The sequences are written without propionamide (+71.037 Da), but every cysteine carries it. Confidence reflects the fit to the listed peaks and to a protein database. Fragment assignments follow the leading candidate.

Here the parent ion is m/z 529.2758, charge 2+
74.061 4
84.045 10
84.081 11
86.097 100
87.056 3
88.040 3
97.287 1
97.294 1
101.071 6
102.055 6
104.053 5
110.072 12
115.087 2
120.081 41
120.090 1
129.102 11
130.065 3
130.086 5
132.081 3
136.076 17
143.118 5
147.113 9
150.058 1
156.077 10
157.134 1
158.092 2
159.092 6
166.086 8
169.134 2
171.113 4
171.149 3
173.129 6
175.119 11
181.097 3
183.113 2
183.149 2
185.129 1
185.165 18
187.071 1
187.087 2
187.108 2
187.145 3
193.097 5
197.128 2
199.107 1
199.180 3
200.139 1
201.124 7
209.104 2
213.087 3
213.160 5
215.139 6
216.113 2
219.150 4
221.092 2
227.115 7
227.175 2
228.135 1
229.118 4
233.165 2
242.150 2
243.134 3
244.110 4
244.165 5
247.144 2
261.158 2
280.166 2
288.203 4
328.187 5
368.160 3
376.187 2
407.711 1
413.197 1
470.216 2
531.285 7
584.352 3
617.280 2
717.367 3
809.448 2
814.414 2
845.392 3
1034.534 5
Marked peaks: imm L/I (86.10); imm D (88.04); imm H (110.07); imm F (120.08); y1 (156.08); imm W (159.09); a2 (185.17); internal DL-CO (201.12); y2-H2O (209.10); b2 (213.16); internal GW-CO (216.11); y2 (227.12); internal DL (229.12); internal LF-CO (233.17); internal GW (244.11); internal LF (261.16); b3 (328.19); internal DLF (376.19); y3 (413.20); y4 (470.22); y5 (617.28); y7 (845.39)
Peptide call: LVDLFGWAH, 85%
Molecular formula: C52H72N12O12 | Theoretical neutral mass: 1056.5393 Da | Precursor mass error: -2.1 ppm | Bond coverage: 7 of 8 | Protein match: Gamma-adducin (ADD3, Q9UEY8) | Species: Homo sapiens | Neutral mass: 1056.537 Da | Residues the ladder does not order: L1-V2

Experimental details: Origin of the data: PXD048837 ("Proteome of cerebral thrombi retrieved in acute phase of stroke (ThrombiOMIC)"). Organism of origin: Homo sapiens. Proteins were proteolysed with trypsin. Fragment spectra were generated by HCD and measured on Q Exactive.